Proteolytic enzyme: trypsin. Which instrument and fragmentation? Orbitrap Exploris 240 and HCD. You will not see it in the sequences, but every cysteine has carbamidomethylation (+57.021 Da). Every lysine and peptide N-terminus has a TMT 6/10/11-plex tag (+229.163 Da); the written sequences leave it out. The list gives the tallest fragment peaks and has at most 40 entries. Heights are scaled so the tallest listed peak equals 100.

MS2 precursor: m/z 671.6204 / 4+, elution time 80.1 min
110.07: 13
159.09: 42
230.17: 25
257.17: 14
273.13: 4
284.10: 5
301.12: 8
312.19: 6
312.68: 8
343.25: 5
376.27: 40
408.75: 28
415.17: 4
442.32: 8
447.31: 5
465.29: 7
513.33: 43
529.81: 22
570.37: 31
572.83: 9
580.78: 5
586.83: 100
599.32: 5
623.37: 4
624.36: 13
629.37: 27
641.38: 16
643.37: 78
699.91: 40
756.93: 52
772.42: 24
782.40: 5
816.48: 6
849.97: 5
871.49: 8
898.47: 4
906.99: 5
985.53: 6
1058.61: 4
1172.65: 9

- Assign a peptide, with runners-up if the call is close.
  KNDIENILNWNVMQHK
Estimated confidence: very strong
Next best: -

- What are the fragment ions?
  - 586.83: b(6)++
- 643.37: b(7)++
- 756.93: b(9)++
- 513.33: y(2)
- 159.09: imm W
- 699.91: b(8)++
- 376.27: y(1)
- 408.75: b(3)++
- 230.17: cleaved tag
- 772.42: y(4)
- 529.81: b(5)++
- 641.38: y(3)
- 257.17: y(2)++
- 624.36: y(3)-NH3
- 110.07: imm H
- 1172.65: b(6)
- 312.68: y(3)-NH3++
- 871.49: y(5)
- 301.12: internal NW
- 465.29: b(4)++
- 985.53: y(6)
- 816.48: b(3)
- 906.99: b(11)++
- 849.97: b(10)++
- 898.47: b(11)-NH3++
- 623.37: y(3)-H2O
- 415.17: internal NWN
- 1058.61: b(5)
- 273.13: internal NW-CO